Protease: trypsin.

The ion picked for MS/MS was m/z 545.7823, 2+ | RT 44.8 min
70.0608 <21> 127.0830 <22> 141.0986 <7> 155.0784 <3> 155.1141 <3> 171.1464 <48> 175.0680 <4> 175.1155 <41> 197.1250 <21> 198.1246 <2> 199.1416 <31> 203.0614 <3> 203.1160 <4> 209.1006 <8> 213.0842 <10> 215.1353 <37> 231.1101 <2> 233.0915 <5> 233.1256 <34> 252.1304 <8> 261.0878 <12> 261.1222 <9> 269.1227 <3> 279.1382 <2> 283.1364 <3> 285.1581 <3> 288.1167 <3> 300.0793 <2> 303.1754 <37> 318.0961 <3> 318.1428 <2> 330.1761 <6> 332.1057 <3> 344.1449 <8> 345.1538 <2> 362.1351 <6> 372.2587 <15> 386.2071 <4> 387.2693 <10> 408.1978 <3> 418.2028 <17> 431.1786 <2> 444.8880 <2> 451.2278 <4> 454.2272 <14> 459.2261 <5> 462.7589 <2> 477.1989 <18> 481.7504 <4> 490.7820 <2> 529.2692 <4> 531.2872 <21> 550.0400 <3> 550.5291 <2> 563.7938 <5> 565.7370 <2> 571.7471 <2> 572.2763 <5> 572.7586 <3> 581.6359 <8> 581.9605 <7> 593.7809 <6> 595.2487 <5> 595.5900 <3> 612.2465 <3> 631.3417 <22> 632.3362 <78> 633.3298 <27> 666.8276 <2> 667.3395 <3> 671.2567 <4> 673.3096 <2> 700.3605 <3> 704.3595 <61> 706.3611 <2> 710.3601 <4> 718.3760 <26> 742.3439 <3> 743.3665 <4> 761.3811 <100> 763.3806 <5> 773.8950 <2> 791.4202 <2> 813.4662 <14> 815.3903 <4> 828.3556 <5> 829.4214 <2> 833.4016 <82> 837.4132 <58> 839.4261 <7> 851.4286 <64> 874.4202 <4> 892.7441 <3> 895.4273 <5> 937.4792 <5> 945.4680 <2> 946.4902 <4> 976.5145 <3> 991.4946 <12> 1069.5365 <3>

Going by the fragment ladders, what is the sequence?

With m/z 545.7823 and charge 2+, the precursor has a neutral mass of 1089.550 Da.

In the y series, reading runs from the C-terminus and begins at water plus a proton (19.018):
y1 175.1155: +156.0977 = R
y 303.1754: +128.0599 = a gap consistent with Q, or A + G
y 418.2028: +115.0274 = D
y 531.2872: +113.0844 = L/I
y 632.3362: +101.0490 = T
y 761.3811: +129.0449 = E
y 991.4946: +230.1135 = a gap consistent with M + V
The whole peptide (MH+) lies 99.06 above the last y ion, matching V

b ions, from the N-terminus, starting at a proton (1.007):
b2 199.1416: +198.1343 = a mass that would fit V + V
b4 459.2261: +260.0845 = a gap consistent with E + M

Between the cleavages of b 199.1416 and y 991.4946, by the precursor mass: 99.07 = V
Between the cleavages of b 199.1416 and y 761.3811, by the precursor mass: 131.04 = M

The steps fix VVMETLD(128.0599 Da)R, where a mass stands for residues that they leave open. Each L may be isoleucine.

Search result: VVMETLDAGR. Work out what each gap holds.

128.0599 = AG (calculated 128.059)
Its calculated mass is 1089.549 Da, and the precursor gives 1089.550.

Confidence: high
What each peak is:
| m/z | ion |
|---|---|
| 171.1464 | a(2) |
| 175.1155 | y(1) |
| 199.1416 | b(2) |
| 303.1754 | y(3) |
| 362.1351 | int. MET |
| 418.2028 | y(4) |
| 459.2261 | b(4) |
| 531.2872 | y(5) |
| 632.3362 | y(6) |
| 743.3665 | y(7)-H2O |
| 761.3811 | y(7) |
| 874.4202 | y(8)-H2O |
| 991.4946 | y(9) |